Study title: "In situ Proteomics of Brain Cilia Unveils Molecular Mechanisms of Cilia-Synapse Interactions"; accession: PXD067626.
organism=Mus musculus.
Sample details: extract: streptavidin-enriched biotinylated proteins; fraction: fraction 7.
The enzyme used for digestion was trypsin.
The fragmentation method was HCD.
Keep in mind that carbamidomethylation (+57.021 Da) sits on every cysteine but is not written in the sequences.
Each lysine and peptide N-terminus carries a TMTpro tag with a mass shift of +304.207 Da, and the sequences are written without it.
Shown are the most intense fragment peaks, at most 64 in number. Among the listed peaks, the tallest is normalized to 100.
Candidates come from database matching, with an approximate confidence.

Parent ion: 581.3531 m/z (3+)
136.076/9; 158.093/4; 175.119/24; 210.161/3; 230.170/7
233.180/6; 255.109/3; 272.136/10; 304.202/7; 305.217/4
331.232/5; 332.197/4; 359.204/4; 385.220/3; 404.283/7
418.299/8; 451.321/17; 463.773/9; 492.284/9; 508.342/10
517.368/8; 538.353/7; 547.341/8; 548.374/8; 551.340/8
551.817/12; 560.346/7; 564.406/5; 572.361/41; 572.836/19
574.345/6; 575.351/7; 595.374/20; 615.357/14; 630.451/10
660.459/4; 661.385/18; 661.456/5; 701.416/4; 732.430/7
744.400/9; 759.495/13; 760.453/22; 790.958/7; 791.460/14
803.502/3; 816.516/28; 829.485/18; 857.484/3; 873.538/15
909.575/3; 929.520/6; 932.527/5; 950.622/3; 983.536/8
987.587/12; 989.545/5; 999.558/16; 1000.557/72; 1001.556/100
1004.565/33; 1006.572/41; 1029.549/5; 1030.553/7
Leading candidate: VLLEGPPHSGK
Reliability: 99%
Other contenders: none found
Modified residues: only the fixed ones; Molecular formula: C67[13C]14H134N16[15N]4O21; Theoretical neutral mass: 1741.0384 Da; Backbone bonds with an ion: 10 of 10; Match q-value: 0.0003; Protein match: Vesicle-fusing ATPase (Nsf, P46460); Position in protein: 539-549; Organism: Mus musculus
Annotated peaks: [(451.321, "y1"), (508.342, "y2"), (595.374, "y3"), (732.430, "y4"), (829.485, "y5"), (463.773, "y6++"), (492.284, "y7++"), (404.283, "b1"), (517.368, "b2"), (630.451, "b3"), (759.495, "b4"), (816.516, "b5"), (574.345, "b8++"), (575.351, "parent-H2O+++"), (305.217, "intact tag")]